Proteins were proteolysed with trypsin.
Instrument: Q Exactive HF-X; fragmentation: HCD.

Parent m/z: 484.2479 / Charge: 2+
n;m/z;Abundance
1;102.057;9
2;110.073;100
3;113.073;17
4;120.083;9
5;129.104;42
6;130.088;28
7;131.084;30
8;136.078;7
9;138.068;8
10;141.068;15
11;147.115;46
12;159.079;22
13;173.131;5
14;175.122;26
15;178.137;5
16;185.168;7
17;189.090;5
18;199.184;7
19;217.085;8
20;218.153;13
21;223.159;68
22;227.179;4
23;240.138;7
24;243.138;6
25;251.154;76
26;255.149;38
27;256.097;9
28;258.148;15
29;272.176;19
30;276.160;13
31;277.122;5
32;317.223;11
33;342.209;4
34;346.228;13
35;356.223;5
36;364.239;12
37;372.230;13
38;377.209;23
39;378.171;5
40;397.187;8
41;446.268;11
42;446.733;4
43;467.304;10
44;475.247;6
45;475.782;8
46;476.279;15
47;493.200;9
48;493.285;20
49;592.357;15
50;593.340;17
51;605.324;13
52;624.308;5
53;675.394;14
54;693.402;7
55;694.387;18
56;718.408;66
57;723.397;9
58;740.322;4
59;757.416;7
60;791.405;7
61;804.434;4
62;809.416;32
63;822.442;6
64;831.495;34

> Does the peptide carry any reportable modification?
No modification to report.

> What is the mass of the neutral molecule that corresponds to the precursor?
Taking the proton mass 1.00728 off the m/z and then multiplying by 2 gives 966.481 Da.

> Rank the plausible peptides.
GTDTFEVAK
Chance of being right: 99%

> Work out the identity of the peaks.
102.057 [immonium E]; 120.083 [immonium F]; 129.104 [y1-H2O]; 130.088 [y1-NH3]; 131.084 [a2]; 141.068 [b2-H2O]; 147.115 [y1]; 159.079 [b2]; 218.153 [y2]; 256.097 [b3-H2O]; 317.223 [y3]; 378.171 [internal-TFE]; 446.268 [y4]; 446.733 [y8-H2O^2]; 475.247 [parent-H2O^2]; 493.200 [internal-DTFE]; 593.340 [y5]; 694.387 [y6]; 791.405 [y7-H2O]; 809.416 [y7]

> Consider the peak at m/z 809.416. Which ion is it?
Ion: y7. m/z: 809.416. Corresponds to the last 7 residues (DTFEVAK), charge 1+.

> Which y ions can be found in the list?
y1, y2, y3, y4, y5, y6 and y7.

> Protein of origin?
HTH cro/C1-type domain-containing protein (BTBSAS_10123, A0A1D2LX34, Brochothrix thermosphacta), residues 104 to 112.